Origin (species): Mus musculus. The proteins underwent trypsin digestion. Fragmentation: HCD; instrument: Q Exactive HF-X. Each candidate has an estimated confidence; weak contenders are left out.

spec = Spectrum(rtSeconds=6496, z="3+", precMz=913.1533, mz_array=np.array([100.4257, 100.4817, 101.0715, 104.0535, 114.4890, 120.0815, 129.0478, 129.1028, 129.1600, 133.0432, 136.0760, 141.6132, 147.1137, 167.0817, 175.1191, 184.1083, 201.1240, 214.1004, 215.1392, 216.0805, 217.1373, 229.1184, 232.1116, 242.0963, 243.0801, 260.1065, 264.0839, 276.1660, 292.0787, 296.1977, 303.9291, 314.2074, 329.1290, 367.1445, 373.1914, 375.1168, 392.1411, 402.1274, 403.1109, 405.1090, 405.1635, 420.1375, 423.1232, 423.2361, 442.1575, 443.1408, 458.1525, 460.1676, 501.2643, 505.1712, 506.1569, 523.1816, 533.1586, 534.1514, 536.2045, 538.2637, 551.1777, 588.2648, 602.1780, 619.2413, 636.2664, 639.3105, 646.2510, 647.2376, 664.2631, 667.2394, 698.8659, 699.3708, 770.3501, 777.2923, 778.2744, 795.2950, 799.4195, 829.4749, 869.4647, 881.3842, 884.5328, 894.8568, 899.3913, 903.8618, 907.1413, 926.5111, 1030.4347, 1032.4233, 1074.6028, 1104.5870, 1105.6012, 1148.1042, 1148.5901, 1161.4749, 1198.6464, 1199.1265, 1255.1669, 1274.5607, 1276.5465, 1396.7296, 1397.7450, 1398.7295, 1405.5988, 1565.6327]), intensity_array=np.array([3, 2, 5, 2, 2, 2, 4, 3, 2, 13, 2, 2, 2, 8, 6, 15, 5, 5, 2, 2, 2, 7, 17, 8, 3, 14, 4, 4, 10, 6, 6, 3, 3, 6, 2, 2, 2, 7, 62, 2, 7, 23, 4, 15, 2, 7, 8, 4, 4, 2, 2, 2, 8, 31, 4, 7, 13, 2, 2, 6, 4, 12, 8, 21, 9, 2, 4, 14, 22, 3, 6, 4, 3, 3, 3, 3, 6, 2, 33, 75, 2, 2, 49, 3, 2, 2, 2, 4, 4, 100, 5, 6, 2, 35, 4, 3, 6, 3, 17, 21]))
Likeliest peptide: EVITSDELLTHLGNC(+57.02)LLSIKPQEK, probable, 90%
Calculated mass: 2736.4368 Da
Precursor error: +0.5 ppm
Bond coverage: 8 of 23
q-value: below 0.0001
Organism: Mus musculus
Matched peaks:
101.0715 → Q immonium
129.1028 → y1-H2O
133.0432 → C(cam) immonium
147.1137 → y1
201.1240 → a2
229.1184 → b2
314.2074 → a3
501.2643 → y4
799.4195 → y21³⁺
829.4749 → y7
869.4647 → y15²⁺
907.1413 → precursor-H2O³⁺
1104.5870 → y19²⁺
1148.1042 → y20²⁺
1255.1669 → y22²⁺
Another precursor seems to contribute: QMC(+57.02)MIMMEMTDFTR (2+), giving y1 175.1191, b2 260.1065, y2 276.1660, b3 420.1375, y3 423.2361, y4 538.2637, b4 551.1777, y5 639.3105, b5 664.2631, y6 770.3501, y7 899.3913, y8 1030.4347, y9 1161.4749, y10 1274.5607, y11 1405.5988, y12 1565.6327